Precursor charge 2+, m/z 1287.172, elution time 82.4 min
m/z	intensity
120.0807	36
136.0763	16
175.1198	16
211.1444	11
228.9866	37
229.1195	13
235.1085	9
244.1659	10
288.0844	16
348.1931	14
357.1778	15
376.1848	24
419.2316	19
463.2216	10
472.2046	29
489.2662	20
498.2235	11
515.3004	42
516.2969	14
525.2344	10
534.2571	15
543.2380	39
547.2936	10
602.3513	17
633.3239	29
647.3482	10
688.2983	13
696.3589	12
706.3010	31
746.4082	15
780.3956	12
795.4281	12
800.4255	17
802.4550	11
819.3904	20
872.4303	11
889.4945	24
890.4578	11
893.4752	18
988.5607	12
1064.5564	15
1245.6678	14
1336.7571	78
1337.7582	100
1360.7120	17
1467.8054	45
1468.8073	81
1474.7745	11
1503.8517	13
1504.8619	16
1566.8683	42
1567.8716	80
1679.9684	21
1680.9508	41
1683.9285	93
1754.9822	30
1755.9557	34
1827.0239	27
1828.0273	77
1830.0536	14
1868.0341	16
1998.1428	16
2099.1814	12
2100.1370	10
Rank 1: DGDLAAYLAPIIDQEVSSILN(+0.98)QVK
How sure: 0.50
Not ruled out: DGDLAAYLAPIIDQEVSSILNQ(+0.98)VK [0.45]
Same sequence; the site is what is uncertain.
Neutral mass: 2572.329 Da
Marked peaks (top candidate): 489.2662 is y4 | 602.3513 is y5 | 802.4550 is y7 | 889.4945 is y8 | 988.5607 is y9 | 1245.6678 is y11 | 1360.7120 is y12 | 1683.9285 is y15 | 1754.9822 is y16 | 1868.0341 is y17 | 288.0844 is b3 | 472.2046 is b5 | 543.2380 is b6 | 706.3010 is b7 | 819.3904 is b8 | 525.2344 is b6-H2O | 688.2983 is b7-H2O | 872.4303 is b9-H2O | 348.1931 is AYL internal | 357.1778 is IDQ internal | 419.2316 is LAAY internal | 696.3589 is PIIDQE internal | 136.0763 is imm. Y

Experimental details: Recorded for this sample: organism: Metallosphaera javensis and Candidatus Micrarchaeota ARM-1; material: whole cells; treatment: co-culture with symbiont ARM-1. The proteins underwent trypsin digestion. Precursors were fragmented using HCD; instrument: Orbitrap Exploris 480.